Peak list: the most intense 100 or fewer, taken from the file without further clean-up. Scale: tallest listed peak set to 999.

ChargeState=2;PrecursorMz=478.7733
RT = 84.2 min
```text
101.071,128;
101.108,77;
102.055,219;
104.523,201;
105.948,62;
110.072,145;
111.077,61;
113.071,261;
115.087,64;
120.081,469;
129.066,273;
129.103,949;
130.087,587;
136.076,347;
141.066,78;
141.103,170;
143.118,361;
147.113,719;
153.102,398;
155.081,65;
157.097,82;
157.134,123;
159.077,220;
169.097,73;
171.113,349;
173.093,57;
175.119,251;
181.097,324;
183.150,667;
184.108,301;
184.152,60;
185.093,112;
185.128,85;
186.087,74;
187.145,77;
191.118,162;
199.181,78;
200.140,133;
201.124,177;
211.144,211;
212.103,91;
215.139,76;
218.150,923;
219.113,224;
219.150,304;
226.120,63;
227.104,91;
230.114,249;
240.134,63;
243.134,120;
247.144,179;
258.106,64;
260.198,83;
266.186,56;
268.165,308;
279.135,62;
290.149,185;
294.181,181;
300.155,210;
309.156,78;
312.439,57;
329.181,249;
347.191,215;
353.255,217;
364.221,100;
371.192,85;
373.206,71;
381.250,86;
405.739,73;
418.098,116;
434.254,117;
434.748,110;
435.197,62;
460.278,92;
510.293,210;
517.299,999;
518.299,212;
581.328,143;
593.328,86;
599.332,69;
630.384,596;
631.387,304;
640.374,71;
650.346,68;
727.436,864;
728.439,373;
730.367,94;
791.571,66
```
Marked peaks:
ion	m/z
a2+	101.071
imm. K	101.108
imm. E	102.055
b2+	129.066
y1-H2O+	129.103
y1-NH3+	130.087
y1+	147.113
y2-H2O+	200.140
y2-NH3+	201.124
b3-H2O+	212.103
y2+	218.150
b3+	230.114
internal-PLG	268.165
internal-GLE	300.155
b4-H2O+	309.156
y3-H2O+	329.181
y3+	347.191
y7++	364.221
internal-GLEA	371.192
internal-PLGL	381.250
y8-H2O++	405.739
y9-H2O++	434.254
y4+	460.278
internal-PLGLE	510.293
y5+	517.299
y5+ 13C	518.299
internal-PLGLEA	581.328
y6+	630.384
y6+ 13C	631.387
y7+	727.436
y7+ 13C	728.439
Top candidate: AGTPLGLEAK
Confidence: almost certain, 99%
Could also be: none in contention
PTMs: none; Precursor mass error: -1.9 ppm; Share of listed intensity explained: 53%; Cleavages seen: 8 of 9

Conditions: The sample originates from Bordetella bronchiseptica. Recorded for this sample: material: cells; medium: Stainer-Scholte medium. Cleaved with trypsin. Data acquired on Q Exactive.